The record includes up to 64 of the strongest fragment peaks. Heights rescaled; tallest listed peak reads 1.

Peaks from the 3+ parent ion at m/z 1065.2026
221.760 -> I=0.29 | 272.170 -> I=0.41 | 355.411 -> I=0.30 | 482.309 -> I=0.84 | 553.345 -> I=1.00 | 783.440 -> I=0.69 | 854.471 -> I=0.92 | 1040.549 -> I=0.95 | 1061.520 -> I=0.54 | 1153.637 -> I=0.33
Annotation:
mz,ion
553.345,y5
1040.549,y9
854.471,y8
482.309,y4
783.440,y7
1061.520,b11
272.170,y2
1153.637,y10
Top hit: VGPYVSGAQTTPYFSAADDLLWATEAPLPR (highly likely, 90%)
Calculated mass: 3192.5768 Da
Mass error: +2.9 ppm
Share of listed intensity explained: 91%
Bond coverage: 8 of 29
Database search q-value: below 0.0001
From protein: Uncharacterized protein (LtaPh_3543600, A0A640KT76)
Protein positions: 357-386
Measured neutral mass: 3192.586 Da

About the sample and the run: Organisms in this study: Leishmania tarentolae and Trypanosoma cruzi cruzi. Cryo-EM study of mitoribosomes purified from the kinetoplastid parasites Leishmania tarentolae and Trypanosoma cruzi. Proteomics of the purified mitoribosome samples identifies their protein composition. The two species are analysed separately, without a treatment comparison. Protein cleavage by trypsin. These are HCD spectra acquired on Q Exactive.